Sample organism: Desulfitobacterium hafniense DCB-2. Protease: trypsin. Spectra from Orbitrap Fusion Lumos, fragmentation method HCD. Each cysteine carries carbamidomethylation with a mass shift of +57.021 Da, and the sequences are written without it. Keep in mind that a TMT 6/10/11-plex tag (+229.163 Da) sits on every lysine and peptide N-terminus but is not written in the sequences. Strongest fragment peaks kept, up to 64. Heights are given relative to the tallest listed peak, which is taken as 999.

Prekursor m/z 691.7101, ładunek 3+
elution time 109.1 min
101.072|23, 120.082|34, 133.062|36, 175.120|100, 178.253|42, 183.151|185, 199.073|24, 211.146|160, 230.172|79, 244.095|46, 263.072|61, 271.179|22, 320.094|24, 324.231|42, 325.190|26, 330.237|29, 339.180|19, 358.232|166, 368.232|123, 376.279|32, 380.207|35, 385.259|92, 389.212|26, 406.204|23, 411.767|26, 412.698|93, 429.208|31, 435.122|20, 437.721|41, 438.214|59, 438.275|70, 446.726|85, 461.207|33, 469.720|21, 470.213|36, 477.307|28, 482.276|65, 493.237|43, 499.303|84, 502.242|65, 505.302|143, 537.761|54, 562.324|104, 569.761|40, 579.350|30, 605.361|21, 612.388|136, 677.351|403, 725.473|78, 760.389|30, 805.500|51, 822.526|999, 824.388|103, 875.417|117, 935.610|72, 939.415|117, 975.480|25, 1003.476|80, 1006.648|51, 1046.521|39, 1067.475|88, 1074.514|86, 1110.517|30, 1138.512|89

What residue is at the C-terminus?
Arginine, written R.

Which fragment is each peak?
y1 +R: 175.120
y3 +PL: 385.259
y4 +N: 499.303
y5 +L: 612.388
y6 +L: 725.473
y7 +P: 822.526
y7++: 411.767
y8 +I: 935.610
y9 +A: 1006.648
b1 +Q: 358.232
b2 +F: 505.302
b3 +G: 562.324
b4 +D: 677.351
b5 +M(+15.99): 824.388
b6 +D: 939.415
b7 +Q: 1067.475
b8 +A: 1138.512
y2-NH3: 271.179
y3-NH3: 368.232
y4-NH3: 482.276
y7-NH3: 805.500
b5-CH4SO: 760.389
b6-CH4SO: 875.417
b7-CH4SO: 1003.476
b8-CH4SO: 1074.514
a1: 330.237
a2: 477.307
a8: 1110.517
int IP-CO: 183.151
int IP: 211.146
int DQ: 244.095
int DM(+15.99): 263.072
int GDM(+15.99): 320.094
int IPL: 324.231
int LNP: 325.190
int GDM(+15.99)D: 435.122
int PLLN: 438.275
immonium Q: 101.072
immonium F: 120.082
intact tag: 230.172

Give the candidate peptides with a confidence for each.
QFGDM(+15.99)DQAIPLLNPLR
Estimated probability: 99%

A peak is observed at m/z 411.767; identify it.
m/z 411.767 is due to y7++, that is, the last 7 residues (PLLNPLR), charge 2+.

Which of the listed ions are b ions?
b1, b2, b3, b4, b5, b6, b7 and b8.